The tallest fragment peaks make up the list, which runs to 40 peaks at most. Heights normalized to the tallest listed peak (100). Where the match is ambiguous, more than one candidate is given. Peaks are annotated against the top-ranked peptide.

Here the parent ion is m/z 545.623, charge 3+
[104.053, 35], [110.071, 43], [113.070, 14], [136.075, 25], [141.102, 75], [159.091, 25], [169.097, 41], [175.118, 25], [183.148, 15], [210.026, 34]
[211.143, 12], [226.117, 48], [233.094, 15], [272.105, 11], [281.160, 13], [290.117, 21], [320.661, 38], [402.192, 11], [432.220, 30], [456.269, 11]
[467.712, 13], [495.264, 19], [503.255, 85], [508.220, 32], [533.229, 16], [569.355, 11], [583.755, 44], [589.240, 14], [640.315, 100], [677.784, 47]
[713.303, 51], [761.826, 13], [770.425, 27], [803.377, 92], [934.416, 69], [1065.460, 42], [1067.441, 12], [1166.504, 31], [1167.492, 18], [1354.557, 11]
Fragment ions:
ion	m/z
y4	495.264
b3 +RIW	456.269
b4 +I	569.355
b6 +SN	770.425
imm. H	110.071
imm. W	159.091
Suggested sequence: RIWISNPSWPNHK (probable)
Bonds covered: 4 of 12

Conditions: Protease for the digest: trypsin. Which instrument? Q Exactive HF.